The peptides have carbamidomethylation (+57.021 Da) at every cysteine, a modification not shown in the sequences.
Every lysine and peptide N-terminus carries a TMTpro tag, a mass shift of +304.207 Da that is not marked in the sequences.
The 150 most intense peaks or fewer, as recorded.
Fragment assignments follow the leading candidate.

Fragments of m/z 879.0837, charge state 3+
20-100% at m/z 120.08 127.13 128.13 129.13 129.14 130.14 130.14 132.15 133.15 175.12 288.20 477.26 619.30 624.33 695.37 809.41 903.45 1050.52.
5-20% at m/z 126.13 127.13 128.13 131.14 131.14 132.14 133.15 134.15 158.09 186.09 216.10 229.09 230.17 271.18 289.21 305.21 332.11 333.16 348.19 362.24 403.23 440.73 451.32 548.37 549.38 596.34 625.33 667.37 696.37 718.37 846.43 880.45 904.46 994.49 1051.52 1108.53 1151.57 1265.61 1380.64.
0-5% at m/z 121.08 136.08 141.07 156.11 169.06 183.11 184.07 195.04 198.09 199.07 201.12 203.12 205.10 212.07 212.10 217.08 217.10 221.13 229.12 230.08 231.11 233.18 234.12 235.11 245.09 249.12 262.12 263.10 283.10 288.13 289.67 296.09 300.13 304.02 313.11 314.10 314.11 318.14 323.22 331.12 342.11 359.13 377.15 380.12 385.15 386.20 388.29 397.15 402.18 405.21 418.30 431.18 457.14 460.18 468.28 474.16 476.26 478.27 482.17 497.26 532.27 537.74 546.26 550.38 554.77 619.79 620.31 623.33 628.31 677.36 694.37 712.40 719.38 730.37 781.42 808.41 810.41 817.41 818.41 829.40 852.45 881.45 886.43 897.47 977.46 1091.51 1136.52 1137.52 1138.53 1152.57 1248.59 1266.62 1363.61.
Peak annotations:
mz,ion
288.20,y(2)
624.33,b(3)
695.37,b(4)
477.26,b(2)
120.08,imm F
903.45,y(8)
809.41,b(5)
175.12,y(1)
128.13,reporter
619.30,y(5)
133.15,reporter
129.13,reporter
130.14,reporter
1050.52,y(9)
129.14,reporter
130.14,reporter
132.15,reporter
127.13,reporter
134.15,reporter
128.13,reporter
186.09,int AN
133.15,reporter
718.37,y(6)
132.14,reporter
126.13,reporter
131.14,reporter
131.14,reporter
127.13,reporter
158.09,y(1)-17
403.23,y(3)
667.37,a(4)
596.34,a(3)
332.11,int SED
994.49,b(7)
305.21,cleaved tag
1151.57,y(10)
216.10,int NT
625.33,b(3) iso1
904.46,y(8) iso1
271.18,y(2)-17
1380.64,y(12)
696.37,b(4) iso1
1051.52,y(9) iso1
1265.61,y(11)
846.43,y(7)
229.09,int NN
1108.53,b(8)
289.21,y(2) iso1
362.24,b(1)
333.16,int FAN
781.42,a(5)
234.12,int NF-28
810.41,b(5) iso1
532.27,y(4)
221.13,int TF-28
313.11,int DNT-18
263.10,int DF
262.12,int NF
201.12,int DL-28
1248.59,y(11)-17
386.20,y(3)-17
198.09,int NT-18
620.31,y(5) iso1
331.12,int DNT
886.43,y(8)-17
478.27,b(2) iso1
300.13,int NAN
314.10,int SED-18
230.08,int DN
719.38,y(6) iso1
1091.51,b(8)-17
377.15,int NFD
1363.61,y(12)-17
121.08,imm F iso1
829.40,y(7)-17
217.08,int SE
199.07,int SE-18
431.18,int VSED
235.11,int DF-28
677.36,b(4)-18
1266.62,y(11) iso1
249.12,int TF
977.46,b(7)-17
231.11,int TF-18
1152.57,y(10) iso1
205.10,int FG
229.12,int DL
Shortlist:
* GDFANANNFDNTFGQVSEDLR	99%
Theoretical neutral mass: 2634.2271 Da
Bonds covered: 19 of 20
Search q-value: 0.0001
Organism: Rattus norvegicus
Precursor neutral mass: 2634.229 Da
Order not shown by the fragments: A6-N7

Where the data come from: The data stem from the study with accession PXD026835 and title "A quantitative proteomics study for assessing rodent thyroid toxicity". Derived from Rattus norvegicus. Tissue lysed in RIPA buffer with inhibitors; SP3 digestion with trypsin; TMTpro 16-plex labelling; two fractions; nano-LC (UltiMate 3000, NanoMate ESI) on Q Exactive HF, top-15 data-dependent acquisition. Sample conditions: strain: Wistar (RjHan:WI), male; material: liver; fraction: 2. Peptides were generated by digestion with trypsin. Acquired on Q Exactive HF with HCD.